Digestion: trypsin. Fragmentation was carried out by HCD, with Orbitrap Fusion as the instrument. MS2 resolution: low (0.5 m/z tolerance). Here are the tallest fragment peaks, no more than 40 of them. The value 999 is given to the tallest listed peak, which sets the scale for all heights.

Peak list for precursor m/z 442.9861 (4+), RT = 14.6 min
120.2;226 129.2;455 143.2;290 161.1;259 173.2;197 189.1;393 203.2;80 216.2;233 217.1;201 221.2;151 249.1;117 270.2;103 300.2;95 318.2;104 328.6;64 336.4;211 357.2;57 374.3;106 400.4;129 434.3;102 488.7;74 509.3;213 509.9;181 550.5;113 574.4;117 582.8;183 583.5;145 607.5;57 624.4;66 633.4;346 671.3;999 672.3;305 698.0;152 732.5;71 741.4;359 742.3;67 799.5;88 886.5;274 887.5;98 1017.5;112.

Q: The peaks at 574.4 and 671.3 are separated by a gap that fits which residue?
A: Taking the difference yields 96.9, in agreement with proline (P), residue mass 97.1.

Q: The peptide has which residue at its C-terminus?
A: Arginine (R)

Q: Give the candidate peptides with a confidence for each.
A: STVSETFMSKPSIAKR, confident

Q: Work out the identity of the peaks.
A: immonium F 120.2, a2 161.1, b2 189.1, b3-H2O 270.2, y6^2 336.4, y3 374.3, y7^2 400.4, y13-H2O^3 488.7, y9^2 509.3, y5 574.4, y10^2 582.8, y11-H2O^2 624.4, y11^2 633.4, y6 671.3, y6 M+1 672.3, y12^2 698.0, y13-H2O^2 732.5, y13^2 741.4, y7 799.5, y8 886.5, y8 M+1 887.5, y9 1017.5

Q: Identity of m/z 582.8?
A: The ion observed at m/z 582.8 is y10^2. It represents the last 10 residues (FMSKPSIAKR), charge 2+.